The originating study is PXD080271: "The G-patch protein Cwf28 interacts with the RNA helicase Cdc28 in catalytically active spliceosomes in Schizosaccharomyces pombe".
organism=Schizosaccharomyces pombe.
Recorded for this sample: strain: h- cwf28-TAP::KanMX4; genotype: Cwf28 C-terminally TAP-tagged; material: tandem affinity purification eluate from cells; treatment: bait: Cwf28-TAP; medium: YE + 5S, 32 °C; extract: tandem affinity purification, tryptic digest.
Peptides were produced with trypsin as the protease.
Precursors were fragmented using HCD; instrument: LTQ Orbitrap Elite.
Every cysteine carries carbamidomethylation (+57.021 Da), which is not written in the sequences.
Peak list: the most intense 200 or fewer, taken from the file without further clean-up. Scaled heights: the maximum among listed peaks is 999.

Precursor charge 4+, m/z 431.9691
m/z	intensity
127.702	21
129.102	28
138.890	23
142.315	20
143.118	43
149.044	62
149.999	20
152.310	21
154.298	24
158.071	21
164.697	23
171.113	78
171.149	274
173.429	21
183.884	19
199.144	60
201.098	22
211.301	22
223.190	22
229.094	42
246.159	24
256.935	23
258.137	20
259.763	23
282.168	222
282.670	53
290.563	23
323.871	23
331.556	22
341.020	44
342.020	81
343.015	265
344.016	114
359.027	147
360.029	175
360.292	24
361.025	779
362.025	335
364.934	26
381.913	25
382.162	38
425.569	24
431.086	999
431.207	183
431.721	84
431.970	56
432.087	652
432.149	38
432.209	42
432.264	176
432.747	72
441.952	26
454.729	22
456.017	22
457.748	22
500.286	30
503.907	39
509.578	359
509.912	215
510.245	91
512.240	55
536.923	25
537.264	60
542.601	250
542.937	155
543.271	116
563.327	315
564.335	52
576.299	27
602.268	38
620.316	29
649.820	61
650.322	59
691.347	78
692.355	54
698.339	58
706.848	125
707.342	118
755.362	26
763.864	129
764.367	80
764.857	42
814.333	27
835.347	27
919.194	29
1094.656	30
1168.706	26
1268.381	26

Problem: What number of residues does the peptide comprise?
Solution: 14 amino acid residues.

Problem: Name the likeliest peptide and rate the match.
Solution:
- VVNNFKDESEPYRK - high

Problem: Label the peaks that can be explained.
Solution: y1-H2O at 129.102 | a2 at 171.149 | b2 at 199.144 | internal NN-CO at 201.098 | internal NN at 229.094 | y4++ at 282.168 | y4++ isotope at 282.670 | precursor++++ at 431.970 | y7++ at 454.729 | y12+++ at 509.578 | y12+++ isotope at 509.912 | y12+++ 2nd isotope at 510.245 | y8++ at 512.240 | y13+++ at 542.601 | y13+++ isotope at 542.937 | y13+++ 2nd isotope at 543.271 | y4 at 563.327 | y4 isotope at 564.335 | y10++ at 649.820 | y10++ isotope at 650.322 | y11-NH3++ at 698.339 | y11++ at 706.848 | y12-NH3++ at 755.362 | y12++ at 763.864 | y12++ isotope at 764.367

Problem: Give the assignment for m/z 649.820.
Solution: The peak at m/z 649.820 comes from y10++, that is, the last 10 residues (FKDESEPYRK), charge 2+.

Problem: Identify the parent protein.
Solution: U2 snRNP component prp10 (prp10, Q10178), residues 754 to 767.